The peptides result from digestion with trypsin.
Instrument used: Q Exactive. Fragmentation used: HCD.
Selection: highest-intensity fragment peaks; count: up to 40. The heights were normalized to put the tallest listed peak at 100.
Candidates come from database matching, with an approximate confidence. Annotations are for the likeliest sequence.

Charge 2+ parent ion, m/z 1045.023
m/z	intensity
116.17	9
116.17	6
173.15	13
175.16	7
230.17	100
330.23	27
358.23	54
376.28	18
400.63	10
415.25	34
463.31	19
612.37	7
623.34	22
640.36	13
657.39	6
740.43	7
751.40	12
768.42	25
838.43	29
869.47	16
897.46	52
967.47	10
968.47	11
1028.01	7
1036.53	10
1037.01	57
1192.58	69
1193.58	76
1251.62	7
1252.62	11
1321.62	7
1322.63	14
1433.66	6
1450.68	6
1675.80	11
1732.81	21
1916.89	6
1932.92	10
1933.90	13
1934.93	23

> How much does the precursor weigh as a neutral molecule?
By the relation M = (m/z − 1.00728) × 2, M is 2088.031 Da.

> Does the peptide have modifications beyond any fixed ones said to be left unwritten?
Yes, record a TMT 6/10/11-plex tag on the N-terminus, carbamidomethylation on C12 and a TMT 6/10/11-plex tag on K14.

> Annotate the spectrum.
whole tag (230.17); a1 (330.23); b1 (358.23); y1 (376.28); b2 (415.25); y2 (463.31); a4 (612.37); y3 (623.34); b4 (640.36); a5 (740.43); y4 (751.40); b5 (768.42); y5 (838.43); a6 (869.47); b6 (897.46); y6 (967.47); y6 13C (968.47); y8 (1192.58); y8 13C (1193.58); b9 (1251.62); y9 (1321.62)

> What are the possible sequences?
* [TMT6plex]-QGPQQEPQESQC[Carbamidomethyl]SK[TMT6plex] - 0.99

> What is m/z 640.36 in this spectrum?
The signal at m/z 640.36 is annotated b4: the first 4 residues (QGPQ), charge 1+.

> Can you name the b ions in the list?
b1, b2, b4, b5, b6 and b9.

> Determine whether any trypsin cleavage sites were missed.
The peptide contains none.

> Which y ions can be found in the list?
y1, y2, y3, y4, y5, y6, y8 and y9.